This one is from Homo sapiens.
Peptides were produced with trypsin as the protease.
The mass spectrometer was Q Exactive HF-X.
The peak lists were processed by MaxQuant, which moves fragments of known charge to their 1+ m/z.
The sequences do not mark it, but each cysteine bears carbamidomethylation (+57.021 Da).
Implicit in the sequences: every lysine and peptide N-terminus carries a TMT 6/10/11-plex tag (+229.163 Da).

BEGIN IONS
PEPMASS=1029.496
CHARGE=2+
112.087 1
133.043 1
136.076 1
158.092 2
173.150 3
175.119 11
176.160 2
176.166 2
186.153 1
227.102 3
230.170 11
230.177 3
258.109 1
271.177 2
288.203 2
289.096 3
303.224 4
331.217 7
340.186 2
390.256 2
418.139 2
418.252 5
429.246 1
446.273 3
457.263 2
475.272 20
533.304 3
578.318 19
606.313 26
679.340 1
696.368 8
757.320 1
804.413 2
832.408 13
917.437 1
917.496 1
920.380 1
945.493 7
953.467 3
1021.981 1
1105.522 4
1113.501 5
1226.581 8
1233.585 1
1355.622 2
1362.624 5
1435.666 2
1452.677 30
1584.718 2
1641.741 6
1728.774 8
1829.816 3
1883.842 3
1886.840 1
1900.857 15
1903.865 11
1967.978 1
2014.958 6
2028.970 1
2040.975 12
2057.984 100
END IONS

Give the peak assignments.
m/z 112.087: immonium R-NH3
m/z 133.043: immonium C(cam)
m/z 136.076: immonium Y
m/z 158.092: y1-NH3
m/z 175.119: y1
m/z 227.102: int. PE
m/z 230.170: whole tag
m/z 258.109: int. QE
m/z 271.177: y2-NH3
m/z 288.203: y2
m/z 289.096: int. CQ
m/z 303.224: a1
m/z 331.217: b1
m/z 340.186: int. PEI
m/z 390.256: a2
m/z 418.139: int. CQE
m/z 418.252: b2
m/z 429.246: y4-NH3
m/z 446.273: y4
m/z 457.263: b3-H2O
m/z 475.272: b3
m/z 533.304: y5
m/z 578.318: a4
m/z 606.313: b4
m/z 679.340: y6-NH3
m/z 696.368: y6
m/z 757.320: int. PEICQE
m/z 804.413: a6
m/z 832.408: b6
m/z 917.496: a7
m/z 945.493: b7
m/z 953.467: y8
m/z 1105.522: b8
m/z 1113.501: y9
m/z 1226.581: y10
m/z 1233.585: b9
m/z 1355.622: y11
m/z 1362.624: b10
m/z 1435.666: y12-NH3
m/z 1452.677: y12
m/z 2057.984: p

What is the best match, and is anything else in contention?
TSGMPEICQEYSGTLR - almost certain, 99%

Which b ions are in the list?
b1, b2, b3, b4, b6, b7, b8, b9 and b10.

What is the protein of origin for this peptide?
Desmoglein-1 (DSG1, Q02413), residues 662 to 677.

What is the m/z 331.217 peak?
m/z 331.217 is assigned as b1, that is, the first residue (T), charge 1+.

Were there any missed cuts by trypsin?
None were missed.